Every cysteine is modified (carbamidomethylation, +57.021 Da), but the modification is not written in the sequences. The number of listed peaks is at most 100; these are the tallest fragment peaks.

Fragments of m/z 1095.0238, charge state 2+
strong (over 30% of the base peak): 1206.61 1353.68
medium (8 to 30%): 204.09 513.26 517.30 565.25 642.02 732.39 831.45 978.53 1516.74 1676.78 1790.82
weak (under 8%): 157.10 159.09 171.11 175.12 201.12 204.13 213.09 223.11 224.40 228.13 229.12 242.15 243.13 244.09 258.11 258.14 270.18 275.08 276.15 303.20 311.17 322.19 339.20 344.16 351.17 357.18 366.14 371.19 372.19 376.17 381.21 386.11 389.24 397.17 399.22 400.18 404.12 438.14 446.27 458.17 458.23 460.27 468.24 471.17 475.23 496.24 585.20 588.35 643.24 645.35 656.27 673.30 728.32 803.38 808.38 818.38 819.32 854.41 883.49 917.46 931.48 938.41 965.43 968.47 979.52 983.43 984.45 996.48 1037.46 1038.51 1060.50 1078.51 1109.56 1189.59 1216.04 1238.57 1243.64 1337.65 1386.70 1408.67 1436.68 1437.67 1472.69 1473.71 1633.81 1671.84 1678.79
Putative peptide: LGVENCYFPMFVSQGALEK - firm
Mods: only the fixed ones
Mass error: -0.1 ppm
Share of listed intensity explained: 64%
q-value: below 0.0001
Species: Canis lupus
Stretches of unproven order: L1-G2, E18-K19
Fragment matches: 276.15 y2+, 389.24 y3+, 460.27 y4+, 517.30 y5+, 645.35 y6+, 732.39 y7+, 831.45 y8+, 978.53 y9+, 1109.56 y10+, 1206.61 y11+, 1353.68 y12+, 1516.74 y13+, 1676.78 y14+, 1790.82 y15+, 171.11 b2+, 270.18 b3+, 399.22 b4+, 513.26 b5+, 673.30 b6+, 983.43 b8+, 258.14 y2-H2O+, 1189.59 y11-NH3+, 381.21 b4-H2O+, 496.24 b5-NH3+, 656.27 b6-NH3+, 819.32 b7-NH3+, 965.43 b8-H2O+, 157.10 GV internal, 201.12 VE-CO internal, 229.12 VE internal, 242.15 GAL internal, 243.13 LE internal, 244.09 EN internal, 275.08 NC internal, 344.16 SQGA internal, 371.19 GALE internal, 372.19 VSQG internal, 376.17 FPM internal, 386.11 ENC-H2O internal, 400.18 GVEN internal, 404.12 ENC internal, 438.14 NCY internal, 471.17 CYF internal, 475.23 PMFV internal

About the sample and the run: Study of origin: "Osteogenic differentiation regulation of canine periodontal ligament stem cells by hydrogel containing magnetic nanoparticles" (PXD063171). Organism: Canis lupus lupus. Conditions of this sample: material: periodontal ligament stem cells. The protease here was trypsin. Analysis was carried out on Q Exactive.